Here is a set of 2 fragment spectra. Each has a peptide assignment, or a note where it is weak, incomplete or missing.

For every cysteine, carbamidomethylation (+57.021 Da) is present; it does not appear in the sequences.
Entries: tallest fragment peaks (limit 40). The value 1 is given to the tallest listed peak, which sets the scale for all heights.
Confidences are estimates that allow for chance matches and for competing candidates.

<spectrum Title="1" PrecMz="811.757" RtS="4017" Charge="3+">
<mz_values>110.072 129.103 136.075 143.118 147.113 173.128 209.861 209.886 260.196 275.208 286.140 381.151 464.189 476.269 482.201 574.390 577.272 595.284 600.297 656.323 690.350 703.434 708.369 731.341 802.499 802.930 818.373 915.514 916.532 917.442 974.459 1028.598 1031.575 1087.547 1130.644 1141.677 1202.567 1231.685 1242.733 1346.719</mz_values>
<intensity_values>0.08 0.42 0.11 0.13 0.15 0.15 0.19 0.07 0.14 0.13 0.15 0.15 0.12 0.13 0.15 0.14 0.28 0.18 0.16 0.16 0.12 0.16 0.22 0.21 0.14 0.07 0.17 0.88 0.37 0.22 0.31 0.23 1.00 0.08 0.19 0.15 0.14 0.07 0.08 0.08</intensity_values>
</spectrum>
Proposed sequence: KENEVMSVGLDTVN(deam)NVESLVKK
Match confidence: 70%
Other possibilities: KENEVMSVGLDTVNN(deam)VESLVKK, 25%
The doubt is over which residue is modified.
Peak annotations (best match): y(1) 147.113 | y(2) 275.208 | y(5) 574.390 | y(6) 703.434 | y(7) 802.499 | y(8) 916.532 | y(9) 1031.575 | y(10) 1130.644 | y(11) 1231.685 | y(12) 1346.719 | b(5) 600.297 | b(6) 731.341 | b(7) 818.373 | b(8) 917.442 | b(9) 974.459 | b(10) 1087.547 | b(11) 1202.567 | y(1)-H2O 129.103 | internal GLD 286.140

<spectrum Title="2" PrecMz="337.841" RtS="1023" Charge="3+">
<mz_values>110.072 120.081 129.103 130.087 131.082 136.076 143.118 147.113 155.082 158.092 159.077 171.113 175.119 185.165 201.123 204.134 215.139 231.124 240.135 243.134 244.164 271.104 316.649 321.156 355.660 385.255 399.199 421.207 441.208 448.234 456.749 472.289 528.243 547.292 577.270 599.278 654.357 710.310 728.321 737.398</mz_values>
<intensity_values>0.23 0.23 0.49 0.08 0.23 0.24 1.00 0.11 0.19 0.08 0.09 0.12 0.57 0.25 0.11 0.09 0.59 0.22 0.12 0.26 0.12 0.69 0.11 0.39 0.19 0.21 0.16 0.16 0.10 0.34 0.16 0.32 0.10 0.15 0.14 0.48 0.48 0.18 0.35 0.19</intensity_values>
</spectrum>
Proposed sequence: AVLEAEKHD
Match confidence: 50%
Other possibilities: AVIEAEKHD, 50%
The sequence fits with Ile and with Leu.
Peak annotations (best match): y(2) 271.104 | y(3) 399.199 | y(4) 528.243 | y(5) 599.278 | y(6) 728.321 | y(7)^2 421.207 | b(2) 171.113 | y(6)-H2O 710.310 | y(6)-H2O^2 355.660 | a(2) 143.118 | immonium H 110.072

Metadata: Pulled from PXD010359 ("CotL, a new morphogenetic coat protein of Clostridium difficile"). Sampled organism(s): Clostridioides difficile 630. The study characterises CotL, a spore coat protein of Clostridioides difficile needed for assembly of the spore coat and exosporium. Shotgun proteomics of purified spores was used to identify spore proteins. Only one run, from strain 630 spores, is deposited here. The sample: strain: 630; material: spores; extract: total spore proteins, urea 8 M. Protease used: trypsin. The measurements used Q Exactive HF as the mass spectrometer and HCD for fragmentation.